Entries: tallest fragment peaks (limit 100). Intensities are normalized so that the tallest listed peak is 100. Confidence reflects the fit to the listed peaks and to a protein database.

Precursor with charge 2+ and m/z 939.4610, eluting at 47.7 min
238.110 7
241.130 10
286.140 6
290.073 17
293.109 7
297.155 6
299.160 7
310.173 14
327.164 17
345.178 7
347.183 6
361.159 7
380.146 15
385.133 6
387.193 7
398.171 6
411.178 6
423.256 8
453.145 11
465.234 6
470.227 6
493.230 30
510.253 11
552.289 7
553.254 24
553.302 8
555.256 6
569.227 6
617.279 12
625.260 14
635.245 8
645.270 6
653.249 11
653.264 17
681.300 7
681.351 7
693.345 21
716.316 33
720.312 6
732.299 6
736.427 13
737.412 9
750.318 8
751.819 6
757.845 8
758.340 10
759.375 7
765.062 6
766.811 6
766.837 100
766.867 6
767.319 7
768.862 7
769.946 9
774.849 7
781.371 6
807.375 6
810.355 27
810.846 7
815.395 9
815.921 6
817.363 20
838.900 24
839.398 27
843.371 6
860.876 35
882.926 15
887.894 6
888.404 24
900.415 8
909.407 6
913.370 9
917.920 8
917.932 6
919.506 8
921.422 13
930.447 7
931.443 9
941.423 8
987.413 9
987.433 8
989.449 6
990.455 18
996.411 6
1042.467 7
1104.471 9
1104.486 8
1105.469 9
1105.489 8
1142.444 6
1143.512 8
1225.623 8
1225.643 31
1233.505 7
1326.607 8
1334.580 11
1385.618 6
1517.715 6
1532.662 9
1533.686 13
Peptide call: ISYEC(cam)PYTQAIEIYK
Certainty: high, 99%
Not ruled out: nothing close
Formula: C86H128N18O27S; Calculated monoisotopic mass: 1876.8917 Da; Precursor error: +8.4 ppm; Bond coverage: 10 of 14; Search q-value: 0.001; Protein match: Tetratricopeptide repeat protein (NEF87_004034, A0ABY6HYW2); Position in protein: 1153-1167; Protein's organism: Candidatus Lokiarchaeum; Precursor neutral mass: 1876.907 Da; Stretches of unproven order: Y3-E4, T8-Q9, A10-I11, Y14-K15
Peaks accounted for: 310.17 = y2, 380.15 = SYE internal, 423.26 = y3, 453.15 = YEC(cam) internal, 465.23 = a4, 493.23 = b4, 635.25 = b5-H2O, 653.26 = b5, 693.35 = y11^2, 732.30 = b6-H2O, 736.43 = y6, 750.32 = b6, 839.40 = y13^2, 882.93 = y14^2, 913.37 = b7, 930.45 = prec-H2O^2, 996.41 = b8-H2O, 1225.64 = y10, 1326.61 = b11

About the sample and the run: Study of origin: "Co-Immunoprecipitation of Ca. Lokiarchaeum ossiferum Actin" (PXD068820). Sample species: Candidatus Lokiarchaeum ossiferum. Recorded for this sample: material: formaldehyde-crosslinked cell lysate; treatment: anti-Lokiactin antibody pull-down; extract: immunoprecipitation, on-bead digest. The enzyme used for digestion was trypsin. The peptides were measured on timsTOF HT.